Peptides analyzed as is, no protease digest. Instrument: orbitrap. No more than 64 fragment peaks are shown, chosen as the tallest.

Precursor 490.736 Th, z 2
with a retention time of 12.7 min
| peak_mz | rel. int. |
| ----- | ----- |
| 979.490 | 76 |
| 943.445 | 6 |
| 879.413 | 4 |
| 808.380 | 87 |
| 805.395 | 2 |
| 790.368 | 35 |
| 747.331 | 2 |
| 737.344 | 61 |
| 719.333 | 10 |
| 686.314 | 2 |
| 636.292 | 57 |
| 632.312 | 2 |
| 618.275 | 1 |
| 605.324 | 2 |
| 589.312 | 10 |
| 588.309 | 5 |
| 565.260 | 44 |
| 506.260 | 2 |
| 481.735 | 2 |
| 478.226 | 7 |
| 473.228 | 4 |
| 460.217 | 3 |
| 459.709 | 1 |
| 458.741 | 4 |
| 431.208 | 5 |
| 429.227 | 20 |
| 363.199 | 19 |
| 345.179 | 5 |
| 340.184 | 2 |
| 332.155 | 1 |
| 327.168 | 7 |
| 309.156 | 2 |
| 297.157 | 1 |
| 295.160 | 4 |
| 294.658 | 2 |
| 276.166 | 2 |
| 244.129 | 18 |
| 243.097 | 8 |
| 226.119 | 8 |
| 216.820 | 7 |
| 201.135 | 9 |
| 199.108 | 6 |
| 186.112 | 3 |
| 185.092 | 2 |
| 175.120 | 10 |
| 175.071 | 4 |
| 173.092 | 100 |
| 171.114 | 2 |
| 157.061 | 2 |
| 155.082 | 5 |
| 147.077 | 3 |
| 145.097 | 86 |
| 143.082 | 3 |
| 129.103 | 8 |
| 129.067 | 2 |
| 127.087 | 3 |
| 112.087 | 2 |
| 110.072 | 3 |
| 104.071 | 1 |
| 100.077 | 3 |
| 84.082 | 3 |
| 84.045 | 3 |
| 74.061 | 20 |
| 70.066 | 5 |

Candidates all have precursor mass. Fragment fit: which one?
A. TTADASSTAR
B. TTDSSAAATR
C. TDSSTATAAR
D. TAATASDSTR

Answer: D, TAATASDSTR. Matched b and y ions: 2 for A, 3 for B, 2 for C and 13 for D.

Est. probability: 99%
Peak identities: 74.061 [a1]; 112.087 [immonium R-NH3]; 143.082 [internal-AA]; 145.097 [a2]; 155.082 [b2-H2O]; 173.092 [b2]; 175.120 [y1]; 226.119 [b3-H2O]; 244.129 [b3]; 276.166 [y2]; 327.168 [b4-H2O]; 345.179 [b4]; 363.199 [y3]; 431.208 [y9-H2O(2+)]; 460.217 [y4-H2O]; 478.226 [y4]; 481.735 [prec-H2O(2+)]; 565.260 [y5]; 618.275 [b7]; 636.292 [y6]; 719.333 [y7-H2O]; 737.344 [y7]; 790.368 [y8-H2O]; 808.380 [y8]; 879.413 [y9]